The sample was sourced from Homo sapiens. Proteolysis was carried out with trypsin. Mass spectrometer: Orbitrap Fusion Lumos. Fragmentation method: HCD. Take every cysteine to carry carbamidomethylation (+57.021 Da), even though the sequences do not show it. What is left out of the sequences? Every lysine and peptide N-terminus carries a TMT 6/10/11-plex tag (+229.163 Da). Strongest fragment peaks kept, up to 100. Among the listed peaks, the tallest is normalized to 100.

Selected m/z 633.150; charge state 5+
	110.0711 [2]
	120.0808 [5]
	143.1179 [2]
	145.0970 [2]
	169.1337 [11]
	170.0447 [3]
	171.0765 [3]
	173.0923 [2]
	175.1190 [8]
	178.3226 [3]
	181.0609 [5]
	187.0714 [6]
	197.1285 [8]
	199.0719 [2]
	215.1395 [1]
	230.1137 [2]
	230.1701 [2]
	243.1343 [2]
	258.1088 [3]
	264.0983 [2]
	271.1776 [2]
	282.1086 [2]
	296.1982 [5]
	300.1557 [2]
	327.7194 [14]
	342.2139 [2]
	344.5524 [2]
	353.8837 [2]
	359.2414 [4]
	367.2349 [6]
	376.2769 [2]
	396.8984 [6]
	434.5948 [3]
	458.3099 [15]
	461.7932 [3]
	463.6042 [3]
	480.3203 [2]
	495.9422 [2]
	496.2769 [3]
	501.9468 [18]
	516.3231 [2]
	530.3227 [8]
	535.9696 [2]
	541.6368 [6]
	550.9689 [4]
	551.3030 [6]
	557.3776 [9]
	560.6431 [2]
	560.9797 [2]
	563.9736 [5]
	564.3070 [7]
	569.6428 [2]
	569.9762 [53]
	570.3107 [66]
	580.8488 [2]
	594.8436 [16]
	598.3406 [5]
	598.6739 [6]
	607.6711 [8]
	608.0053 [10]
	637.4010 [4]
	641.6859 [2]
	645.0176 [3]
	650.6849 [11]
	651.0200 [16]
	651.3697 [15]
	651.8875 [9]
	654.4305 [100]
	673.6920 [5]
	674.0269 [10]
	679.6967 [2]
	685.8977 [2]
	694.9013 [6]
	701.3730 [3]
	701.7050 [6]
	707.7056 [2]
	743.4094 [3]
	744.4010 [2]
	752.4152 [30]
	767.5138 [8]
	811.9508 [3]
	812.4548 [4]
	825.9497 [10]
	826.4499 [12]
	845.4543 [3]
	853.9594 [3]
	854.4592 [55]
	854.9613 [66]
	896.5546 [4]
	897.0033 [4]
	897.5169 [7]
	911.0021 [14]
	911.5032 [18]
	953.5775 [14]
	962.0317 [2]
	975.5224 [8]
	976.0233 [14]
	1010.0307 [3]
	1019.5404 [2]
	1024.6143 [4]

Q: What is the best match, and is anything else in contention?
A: KTFSHELSDFGLESTAGEIPVVAIR
Estimated probability: 99%
Not ruled out: none

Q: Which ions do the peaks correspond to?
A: y6 at 654.4305, b11++ 13C at 854.9613, b11+++ 13C at 570.3107, b11++ at 854.4592, b11+++ at 569.9762, b9++ at 752.4152, b12++ 13C at 911.5032, b9+++ at 501.9468, b13+++ 13C at 651.0200, b6++ at 594.8436, y4 at 458.3099, b12++ at 911.0021, y6++ at 327.7194, b13++ 13C at 976.0233, y9 at 953.5775, b10++ 13C at 826.4499, b13+++ at 650.6849, int. PV-CO at 169.1337, b12+++ 13C at 608.0053, b10++ at 825.9497, y5 at 557.3776, y1 at 175.1190, y7 at 767.5138, b12+++ at 607.6711, int. PV at 197.1285, b13++ at 975.5224, b5++ at 530.3227, b8++ at 694.9013, b6+++ at 396.8984, b10+++ 13C at 551.3030, int. PVVA at 367.2349, int. GE at 187.0714, y12-NH3++ at 598.3406, int. PVV at 296.1982, Imm-F at 120.0808, b10+++ at 550.9689, y6-NH3 at 637.4010, y3 at 359.2414, y10 at 1024.6143, y8 at 896.5546, b14-H2O++ at 1010.0307, b11-H2O++ at 845.4543, b9-H2O++ at 743.4094, b8+++ at 463.6042, int. AGE at 258.1088, b7+++ at 434.5948, b4++ at 461.7932, int. EL at 243.1343, whole tag at 230.1701, b8-H2O++ at 685.8977, y3-NH3 at 342.2139, int. TAG at 230.1137, y2-NH3 at 271.1776, int. TA-CO at 145.0970, b14+++ at 679.6967, b5+++ at 353.8837, int. TA at 173.0923, int. PVVAI at 480.3203, int. GLE at 300.1557, Imm-H at 110.0711, int. EL-CO at 215.1395

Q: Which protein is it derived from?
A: Protein disulfide-isomerase A3 (PDIA3, P30101), residues 305 to 329.